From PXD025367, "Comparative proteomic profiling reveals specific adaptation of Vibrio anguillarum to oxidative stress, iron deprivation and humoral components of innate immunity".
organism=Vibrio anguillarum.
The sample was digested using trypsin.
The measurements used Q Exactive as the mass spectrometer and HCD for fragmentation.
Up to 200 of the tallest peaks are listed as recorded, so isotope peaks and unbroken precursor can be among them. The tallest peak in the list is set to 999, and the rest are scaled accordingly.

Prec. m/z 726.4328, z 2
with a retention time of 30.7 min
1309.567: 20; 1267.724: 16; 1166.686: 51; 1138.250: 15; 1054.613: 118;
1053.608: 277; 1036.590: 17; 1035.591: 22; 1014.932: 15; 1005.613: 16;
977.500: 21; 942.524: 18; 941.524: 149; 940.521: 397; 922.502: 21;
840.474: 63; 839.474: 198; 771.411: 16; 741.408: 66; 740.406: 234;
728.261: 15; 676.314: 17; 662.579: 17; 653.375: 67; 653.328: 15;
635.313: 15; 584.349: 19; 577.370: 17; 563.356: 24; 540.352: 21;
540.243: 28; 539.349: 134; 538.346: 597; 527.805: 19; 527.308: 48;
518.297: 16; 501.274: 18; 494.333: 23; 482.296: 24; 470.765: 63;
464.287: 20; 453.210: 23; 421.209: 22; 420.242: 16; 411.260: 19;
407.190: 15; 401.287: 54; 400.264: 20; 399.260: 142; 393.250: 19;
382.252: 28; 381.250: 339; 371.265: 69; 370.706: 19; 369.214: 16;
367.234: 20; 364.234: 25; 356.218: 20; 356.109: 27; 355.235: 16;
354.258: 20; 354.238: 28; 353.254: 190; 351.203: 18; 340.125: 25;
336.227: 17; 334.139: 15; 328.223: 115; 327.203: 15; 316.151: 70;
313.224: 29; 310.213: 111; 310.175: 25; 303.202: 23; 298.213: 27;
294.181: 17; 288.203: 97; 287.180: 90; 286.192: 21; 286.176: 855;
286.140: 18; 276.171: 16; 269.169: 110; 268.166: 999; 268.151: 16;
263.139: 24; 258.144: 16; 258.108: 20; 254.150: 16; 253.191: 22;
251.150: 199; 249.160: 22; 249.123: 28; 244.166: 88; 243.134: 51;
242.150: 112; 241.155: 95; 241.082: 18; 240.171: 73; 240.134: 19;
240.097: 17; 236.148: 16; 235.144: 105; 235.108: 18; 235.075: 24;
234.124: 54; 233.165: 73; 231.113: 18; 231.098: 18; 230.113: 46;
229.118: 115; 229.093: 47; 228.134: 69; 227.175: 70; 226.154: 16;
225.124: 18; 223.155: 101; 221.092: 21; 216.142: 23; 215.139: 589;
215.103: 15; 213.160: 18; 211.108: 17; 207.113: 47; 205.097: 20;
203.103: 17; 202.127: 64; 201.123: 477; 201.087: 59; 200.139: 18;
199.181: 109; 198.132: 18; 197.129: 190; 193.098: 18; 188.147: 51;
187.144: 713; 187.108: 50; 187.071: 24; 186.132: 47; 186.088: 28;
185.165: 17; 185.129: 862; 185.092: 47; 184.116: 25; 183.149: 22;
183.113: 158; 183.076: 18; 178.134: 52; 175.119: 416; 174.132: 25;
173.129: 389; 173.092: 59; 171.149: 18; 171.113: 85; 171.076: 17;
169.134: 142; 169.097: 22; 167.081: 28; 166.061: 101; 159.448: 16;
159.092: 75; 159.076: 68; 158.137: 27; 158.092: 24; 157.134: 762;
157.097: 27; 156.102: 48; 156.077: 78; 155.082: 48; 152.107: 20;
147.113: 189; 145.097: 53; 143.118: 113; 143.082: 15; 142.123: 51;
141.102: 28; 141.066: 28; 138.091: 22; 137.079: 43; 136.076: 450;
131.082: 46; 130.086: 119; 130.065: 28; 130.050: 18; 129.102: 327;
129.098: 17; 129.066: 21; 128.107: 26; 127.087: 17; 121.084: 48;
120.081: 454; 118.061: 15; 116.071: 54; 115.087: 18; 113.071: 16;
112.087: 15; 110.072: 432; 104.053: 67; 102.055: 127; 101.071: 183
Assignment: ALTILTVSDHIIR - very strong
Molecular formula: C65H114N18O19
Monoisotopic mass: 1450.8508 Da
Share of listed intensity explained: 65%
Backbone bonds with an ion: 11 of 12
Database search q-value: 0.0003
Protein's organism: Vibrio anguillarum
Stretches of unproven order: A1-L2
Matched peaks: 268.166 (b3-H2O); 185.129 (b2); 286.176 (b3); 157.134 (a2); 187.144 (internal-LT-CO); 538.346 (y4); 215.139 (internal-LT); 201.123 (internal-TV); 110.072 (immonium H); 175.119 (y1); 940.521 (y8); 173.129 (internal-TV-CO); 381.250 (b4-H2O); 1053.608 (y9); 740.406 (y6); 251.150 (internal-HI); 839.474 (y7); 197.129 (internal-LT-H2O); 183.113 (internal-TV-H2O); 941.524 (y8 M+1); 399.260 (b4); 539.349 (y4 M+1); 1054.613 (y9 M+1); 328.223 (internal-LTI); 310.213 (internal-LTI-H2O); 269.169 (b3-H2O M+1); 199.181 (internal-IL-CO); 223.155 (internal-HI-CO); 288.203 (y2); 287.180 (b3 M+1); 227.175 (internal-IL); 371.265 (a4); 653.375 (y5); 741.408 (y6 M+1); 202.127 (internal-TV M+1); 470.765 (y8^2+); 840.474 (y7 M+1); 401.287 (y3); 188.147 (internal-LT-CO M+1); 1166.686 (y10); 187.108 (internal-VS); 527.308 (y9^2+); 186.132 (b2 M+1); 382.252 (b4-H2O M+1); 158.137 (a2 M+1); 364.234 (internal-HII); 340.125 (internal-SDH); 184.116 (internal-TV-H2O M+1); 174.132 (internal-TV-CO M+1); 158.092 (y1-NH3); 494.333 (b5-H2O); 453.210 (internal-SDHI); 216.142 (internal-LT M+1); 169.097 (internal-VS-H2O); 1035.591 (y9-H2O); 540.352 (y4 M+2); 922.502 (y8-H2O); 400.264 (b4 M+1); 370.706 (y6^2+); 527.805 (y9^2+ M+1); 198.132 (internal-LT-H2O M+1); 942.524 (y8 M+2); 1036.590 (y9-H2O M+1); 420.242 (y7^2+); 518.297 (y9-H2O^2+); 112.087 (immonium R-NH3)